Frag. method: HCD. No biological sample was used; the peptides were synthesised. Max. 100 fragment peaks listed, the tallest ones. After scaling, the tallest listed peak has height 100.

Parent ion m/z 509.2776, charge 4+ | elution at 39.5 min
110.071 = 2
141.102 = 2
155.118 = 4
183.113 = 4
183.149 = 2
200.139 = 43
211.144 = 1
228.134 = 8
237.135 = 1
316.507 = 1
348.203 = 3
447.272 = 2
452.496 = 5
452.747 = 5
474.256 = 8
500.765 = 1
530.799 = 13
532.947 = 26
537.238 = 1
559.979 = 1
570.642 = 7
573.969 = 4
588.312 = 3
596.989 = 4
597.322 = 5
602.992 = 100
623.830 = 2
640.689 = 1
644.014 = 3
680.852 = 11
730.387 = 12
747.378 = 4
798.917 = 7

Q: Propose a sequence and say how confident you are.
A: NIPLHVNADLPSFGRVRE (confidence 99%)

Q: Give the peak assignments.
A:
immonium H	110.071
internal IP-CO	183.149
a2	200.139
internal IP	211.144
b2	228.134
internal HV	237.135
y8(3+)	316.507
internal PLH	348.203
internal PLHV	447.272
y16(4+)	452.496
y16(4+) 13C	452.747
y8(2+)	474.256
y9(2+)	530.799
y14(3+)	532.947
y15(3+)	570.642
y10(2+)	588.312
y16(3+)	602.992
y11(2+)	623.830
y17(3+)	640.689
y12(2+)	680.852
y13(2+)	730.387
y14(2+)	798.917